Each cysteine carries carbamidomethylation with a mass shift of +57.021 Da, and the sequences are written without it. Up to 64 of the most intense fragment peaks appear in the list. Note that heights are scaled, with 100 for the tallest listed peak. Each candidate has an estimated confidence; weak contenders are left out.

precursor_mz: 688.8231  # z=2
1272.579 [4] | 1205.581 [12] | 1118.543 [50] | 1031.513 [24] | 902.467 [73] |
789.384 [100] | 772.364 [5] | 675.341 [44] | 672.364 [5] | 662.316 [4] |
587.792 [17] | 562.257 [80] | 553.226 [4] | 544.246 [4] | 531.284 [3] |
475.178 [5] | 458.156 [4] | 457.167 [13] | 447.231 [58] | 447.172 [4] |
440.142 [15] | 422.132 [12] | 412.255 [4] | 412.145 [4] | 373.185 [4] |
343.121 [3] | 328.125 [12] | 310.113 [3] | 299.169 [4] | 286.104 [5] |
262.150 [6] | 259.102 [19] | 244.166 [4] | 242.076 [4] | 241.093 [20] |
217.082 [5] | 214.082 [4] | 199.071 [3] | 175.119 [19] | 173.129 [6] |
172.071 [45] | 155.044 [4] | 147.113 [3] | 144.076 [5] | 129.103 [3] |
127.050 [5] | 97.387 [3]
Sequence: NGSSELNIDGQSR (prob. 0.99)
Mods: none
Chemical formula: C53H89N19O24
Calculated monoisotopic mass: 1375.6328 Da
Explained intensity: 84%
Cleavages seen: 10 of 12
Ions assigned:
789.384: y7
562.257: y5
902.467: y8
447.231: y4
1118.543: y10
172.071: b2
675.341: y6
1031.513: y9
241.093: b3-H2O
175.119: y1
259.102: b3
457.167: b5-H2O
1205.581: y11
328.125: b4-H2O
262.150: y2
144.076: a2
217.082: internal SE
772.364: y7-NH3
475.178: b5
242.076: b3-NH3
373.185: y3-NH3
458.156: b5-NH3
155.044: b2-NH3
544.246: y5-H2O
199.071: internal SE-H2O

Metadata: The sample is from Nezara viridula. Experimental condition: material: salivary glands; sex and stage: mature female; extract: soluble protein extract, trypsin digest. The proteins had been digested by trypsin. Note that the instrument was Q Exactive Plus.